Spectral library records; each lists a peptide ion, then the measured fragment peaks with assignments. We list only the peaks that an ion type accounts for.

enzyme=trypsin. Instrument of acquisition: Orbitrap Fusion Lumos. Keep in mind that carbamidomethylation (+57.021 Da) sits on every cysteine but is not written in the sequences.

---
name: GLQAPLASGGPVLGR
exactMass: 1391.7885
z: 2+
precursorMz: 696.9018
m_z: [101.0708, 143.1176, 155.0808, 171.1125, 172.1064, 175.1179, 183.1491, 200.1031, 211.1438, 232.1400, 242.1488, 271.1764, 282.1804, 299.1708, 342.2158, 345.2240, 370.2076, 541.3463, 580.3450, 598.3614, 651.3813, 655.3865, 742.4194, 813.4559, 926.5408, 1005.5801, 1006.5689, 1023.5918, 1094.6294, 1204.6766, 1205.6508, 1222.6897]
rel: [119, 82, 12, 74, 19, 14, 47, 34, 37, 28, 15, 12, 31, 226, 17, 20, 60, 26, 12, 20, 13, 93, 197, 212, 89, 12, 28, 999, 174, 19, 12, 14]
label: ["imm(Q)", "a2+", "internal GP", "b2+", "internal QA-CO", "y1+", "internal PL-CO", "internal QA", "internal PL", "y2+", "internal LQ", "a3+", "internal APL", "b3+", "a4+", "y3+", "b4+", "y5+", "b6+", "y6+", "b7+", "y7+", "y8+", "y9+", "y10+", "y11-H2O+", "y11-NH3+", "y11+", "y12+", "y13-H2O+", "y13-NH3+", "y13+"]
Certainty: very strong, 99%